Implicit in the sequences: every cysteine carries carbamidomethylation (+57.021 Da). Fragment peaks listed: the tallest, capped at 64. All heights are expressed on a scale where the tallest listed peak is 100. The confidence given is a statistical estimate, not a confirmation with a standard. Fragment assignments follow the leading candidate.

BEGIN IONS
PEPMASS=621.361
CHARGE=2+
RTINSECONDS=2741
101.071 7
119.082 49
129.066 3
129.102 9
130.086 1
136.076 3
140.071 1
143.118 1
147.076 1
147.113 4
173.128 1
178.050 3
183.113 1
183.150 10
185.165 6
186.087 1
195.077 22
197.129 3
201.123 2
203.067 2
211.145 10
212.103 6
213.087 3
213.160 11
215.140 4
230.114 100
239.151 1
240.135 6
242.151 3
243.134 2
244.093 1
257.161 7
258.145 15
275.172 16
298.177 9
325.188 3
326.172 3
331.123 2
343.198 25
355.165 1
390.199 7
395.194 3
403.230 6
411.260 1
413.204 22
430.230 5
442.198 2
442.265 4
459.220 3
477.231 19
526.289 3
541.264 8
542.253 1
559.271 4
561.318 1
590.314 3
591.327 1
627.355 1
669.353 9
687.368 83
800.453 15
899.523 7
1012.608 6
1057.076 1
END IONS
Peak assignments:
101.071	imm Q
129.102	y1-H2O
130.086	y1-NH3
147.113	y1
173.128	internal LS-CO
183.113	internal LS-H2O
183.150	internal IP-CO
185.165	internal IV-CO
201.123	internal LS
203.067	internal SD
211.145	internal IP
212.103	b2-H2O
213.087	b2-NH3
213.160	internal IV
230.114	b2
242.151	internal QI
244.093	internal DQ
257.161	y2-H2O
258.145	y2-NH3
275.172	y2
298.177	internal PLS
325.188	b3-H2O
326.172	b3-NH3
331.123	internal SDQ
343.198	b3
390.199	y3
411.260	internal IPLS
413.204	internal PLSD
442.265	b4
459.220	y4-H2O
477.231	y4
541.264	internal PLSDQ
590.314	y5
669.353	y6-H2O
687.368	y6
800.453	y7
899.523	y8
1012.608	y9
Best match: TQIVIPLSDQK 99%
Theoretical neutral mass: 1240.7027 Da | Intensity explained: 77% | Bond coverage: 9 of 10 | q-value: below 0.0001 | Order not shown by the fragments: T1-Q2

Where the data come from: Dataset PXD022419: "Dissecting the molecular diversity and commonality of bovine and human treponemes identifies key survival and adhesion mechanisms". Conditions of this sample: material: cell pellet. Enzyme used for proteolysis: trypsin. The measurements were made on Q Exactive.